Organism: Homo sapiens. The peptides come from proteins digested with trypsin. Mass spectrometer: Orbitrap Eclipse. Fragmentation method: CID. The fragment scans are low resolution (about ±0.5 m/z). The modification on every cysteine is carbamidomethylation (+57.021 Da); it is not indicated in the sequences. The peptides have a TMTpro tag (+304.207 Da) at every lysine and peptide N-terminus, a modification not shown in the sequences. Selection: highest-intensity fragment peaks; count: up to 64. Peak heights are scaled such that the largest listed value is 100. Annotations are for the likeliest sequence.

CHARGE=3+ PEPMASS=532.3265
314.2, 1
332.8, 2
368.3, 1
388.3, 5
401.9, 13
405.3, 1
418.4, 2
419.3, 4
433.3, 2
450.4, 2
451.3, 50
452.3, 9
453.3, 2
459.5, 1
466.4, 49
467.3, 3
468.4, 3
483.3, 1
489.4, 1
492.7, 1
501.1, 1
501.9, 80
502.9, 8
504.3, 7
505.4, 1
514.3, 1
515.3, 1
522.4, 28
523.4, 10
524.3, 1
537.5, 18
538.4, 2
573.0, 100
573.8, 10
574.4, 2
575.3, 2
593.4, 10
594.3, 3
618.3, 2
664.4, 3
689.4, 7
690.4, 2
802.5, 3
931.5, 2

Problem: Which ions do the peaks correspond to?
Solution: [(388.3, "y5-H2O²⁺"), (401.9, "b5²⁺"), (451.3, "y1"), (452.3, "y1 M+1"), (466.4, "b6²⁺"), (501.9, "b7²⁺"), (504.3, "y2-H2O"), (505.4, "y2-H2O M+1"), (522.4, "y2"), (523.4, "y2 M+1"), (537.5, "b8²⁺"), (573.0, "b9²⁺"), (593.4, "y3"), (594.3, "y3 M+1"), (664.4, "y4"), (689.4, "b4"), (690.4, "b4 M+1"), (802.5, "b5")]

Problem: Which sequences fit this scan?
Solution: {"ELAALEAAAK": "99%"}

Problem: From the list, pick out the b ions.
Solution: b4, b5, b6, b7, b8 and b9.

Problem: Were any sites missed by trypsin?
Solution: Count: 0.

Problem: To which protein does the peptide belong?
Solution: Cyclic nucleotide-gated channel beta-1 (CNGB1, Q14028), residues 1138 to 1147.